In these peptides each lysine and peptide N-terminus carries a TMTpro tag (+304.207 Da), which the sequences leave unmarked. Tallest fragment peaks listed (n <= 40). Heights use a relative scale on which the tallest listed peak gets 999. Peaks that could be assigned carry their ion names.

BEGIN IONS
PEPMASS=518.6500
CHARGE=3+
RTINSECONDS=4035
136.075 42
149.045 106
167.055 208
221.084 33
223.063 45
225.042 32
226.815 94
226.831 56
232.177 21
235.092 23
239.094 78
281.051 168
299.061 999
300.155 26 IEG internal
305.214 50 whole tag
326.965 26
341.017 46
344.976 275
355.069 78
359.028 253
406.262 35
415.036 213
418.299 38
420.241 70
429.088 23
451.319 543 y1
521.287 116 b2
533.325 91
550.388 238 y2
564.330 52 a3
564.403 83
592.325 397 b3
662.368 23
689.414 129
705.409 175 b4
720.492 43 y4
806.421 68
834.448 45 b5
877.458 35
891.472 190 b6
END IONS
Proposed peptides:
1. SQ[Deamidated]AIEGLVK - 98%
Formula: C57[13C]14H122N12[15N]4O21
Backbone bonds with an ion: 7 of 8
Precursor neutral mass: 1552.928 Da

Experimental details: The protease used was trypsin. Data acquired on Orbitrap Fusion Lumos.